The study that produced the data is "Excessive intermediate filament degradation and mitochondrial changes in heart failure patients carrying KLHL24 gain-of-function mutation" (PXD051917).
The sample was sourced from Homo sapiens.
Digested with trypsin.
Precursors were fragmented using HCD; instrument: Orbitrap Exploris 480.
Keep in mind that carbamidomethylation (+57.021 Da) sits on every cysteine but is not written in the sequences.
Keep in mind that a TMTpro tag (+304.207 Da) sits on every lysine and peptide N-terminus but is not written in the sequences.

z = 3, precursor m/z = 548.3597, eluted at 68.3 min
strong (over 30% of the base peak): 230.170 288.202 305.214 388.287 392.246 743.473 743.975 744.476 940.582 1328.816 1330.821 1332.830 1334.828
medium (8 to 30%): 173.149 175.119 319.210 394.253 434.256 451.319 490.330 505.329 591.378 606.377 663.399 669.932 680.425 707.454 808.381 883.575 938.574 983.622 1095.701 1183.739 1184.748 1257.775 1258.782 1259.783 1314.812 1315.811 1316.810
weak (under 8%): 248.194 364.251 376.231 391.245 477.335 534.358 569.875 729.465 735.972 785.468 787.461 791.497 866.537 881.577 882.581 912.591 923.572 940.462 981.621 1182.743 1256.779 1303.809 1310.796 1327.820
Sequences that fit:
#1 SLTGKPK | 0.90
Modifications: only the fixed ones; Explained intensity: 15%; Protein: Caspase-3 (CASP3, P42574); Precursor neutral mass: 1642.057 Da
Ion assignments:
305.214	intact tag
392.246	b1
451.319	y1
505.329	b2
606.377	b3
663.399	b4
1095.701	b5
569.875	y5++
477.335	a2
364.251	a1